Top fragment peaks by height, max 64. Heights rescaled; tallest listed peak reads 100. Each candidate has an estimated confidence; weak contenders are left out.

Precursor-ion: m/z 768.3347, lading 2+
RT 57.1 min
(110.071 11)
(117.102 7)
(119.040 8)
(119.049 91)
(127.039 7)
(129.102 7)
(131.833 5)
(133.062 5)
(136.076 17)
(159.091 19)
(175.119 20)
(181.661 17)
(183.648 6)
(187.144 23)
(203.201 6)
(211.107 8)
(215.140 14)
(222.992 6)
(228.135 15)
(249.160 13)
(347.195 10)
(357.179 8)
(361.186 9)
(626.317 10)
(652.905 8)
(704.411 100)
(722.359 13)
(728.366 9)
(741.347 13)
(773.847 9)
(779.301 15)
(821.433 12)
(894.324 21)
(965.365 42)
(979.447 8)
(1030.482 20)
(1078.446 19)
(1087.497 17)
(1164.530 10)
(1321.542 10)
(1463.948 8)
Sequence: TLDQLADC[Carbamidomethyl]EEADR
Match probability: 0.99
Other contenders: none in contention
PTMs: carbamidomethylation on C8; Mass error: -1.4 ppm; Share of listed intensity explained: 27%; Bond coverage: 7 of 12; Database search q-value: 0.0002; Neutral mass: 1534.655 Da
Interpreted peaks: y1+ 175.12 | a2+ 187.14 | b2+ 215.14 | internal LDQ 357.18 | y3+ 361.19 | y6+ 779.30 | y7+ 894.32 | y8+ 965.37 | y9+ 1078.45 | y11+ 1321.54

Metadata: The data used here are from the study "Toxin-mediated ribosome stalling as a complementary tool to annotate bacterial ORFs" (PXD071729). The origin of the sample is Mycobacterium tuberculosis H37Rv. Cleavage enzyme: trypsin. Recorded on Orbitrap Eclipse.